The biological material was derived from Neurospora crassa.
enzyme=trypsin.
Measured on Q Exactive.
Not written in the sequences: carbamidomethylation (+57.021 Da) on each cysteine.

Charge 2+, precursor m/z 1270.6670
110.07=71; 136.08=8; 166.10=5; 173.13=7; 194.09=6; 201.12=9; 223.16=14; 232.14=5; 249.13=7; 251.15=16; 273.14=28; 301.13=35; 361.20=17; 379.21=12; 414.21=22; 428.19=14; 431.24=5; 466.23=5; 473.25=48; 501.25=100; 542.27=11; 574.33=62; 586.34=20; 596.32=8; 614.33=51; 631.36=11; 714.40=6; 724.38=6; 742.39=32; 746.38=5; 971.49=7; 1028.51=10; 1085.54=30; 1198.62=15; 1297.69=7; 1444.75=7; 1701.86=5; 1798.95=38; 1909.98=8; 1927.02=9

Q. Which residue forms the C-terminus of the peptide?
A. Residue: arginine (R).

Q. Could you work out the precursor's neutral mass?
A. 2539.319 Da, calculated as (m/z − 1.00728) × 2.

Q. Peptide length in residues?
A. The peptide has 25 residues.

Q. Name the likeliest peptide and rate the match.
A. TVYHIQPSGLFVIGGPQGDAGLTGR - 99%

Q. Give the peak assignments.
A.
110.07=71 [Imm-H]; 136.08=8 [Imm-Y]; 166.10=5 [unassigned]; 173.13=7 [a(2)]; 194.09=6 [unassigned]; 201.12=9 [b(2)]; 223.16=14 [int(HI-CO)]; 232.14=5 [y(2)]; 249.13=7 [unassigned]; 251.15=16 [int(HI)]; 273.14=28 [int(YH-CO)]; 301.13=35 [int(YH)]; 361.20=17 [unassigned]; 379.21=12 [int(HIQ)]; 414.21=22 [int(YHI)]; 428.19=14 [unassigned]; 431.24=5 [unassigned]; 466.23=5 [unassigned]; 473.25=48 [a(4)]; 501.25=100 [b(4)]; 542.27=11 [int(YHIQ)]; 574.33=62 [y(6)]; 586.34=20 [a(5)]; 596.32=8 [b(5)-H2O]; 614.33=51 [b(5)]; 631.36=11 [unassigned]; 714.40=6 [a(6)]; 724.38=6 [b(6)-H2O]; 742.39=32 [b(6)]; 746.38=5 [y(8)]; 971.49=7 [y(10)]; 1028.51=10 [y(11)]; 1085.54=30 [y(12)]; 1198.62=15 [y(13)]; 1297.69=7 [y(14)]; 1444.75=7 [y(15)]; 1701.86=5 [unassigned]; 1798.95=38 [y(19)]; 1909.98=8 [y(20)-NH3]; 1927.02=9 [y(20)]

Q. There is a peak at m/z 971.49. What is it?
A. At m/z 971.49: y(10), corresponding to the last 10 residues (PQGDAGLTGR), charge 1+.

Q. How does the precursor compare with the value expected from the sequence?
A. Computed m/z 1270.6664, giving +0.4 ppm error.

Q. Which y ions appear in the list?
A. y2, y6, y8, y10, y11, y12, y13, y14, y15, y19 and y20.

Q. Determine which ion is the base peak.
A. m/z 501.25 is identified as b(4), representing the first 4 residues (TVYH), charge 1+.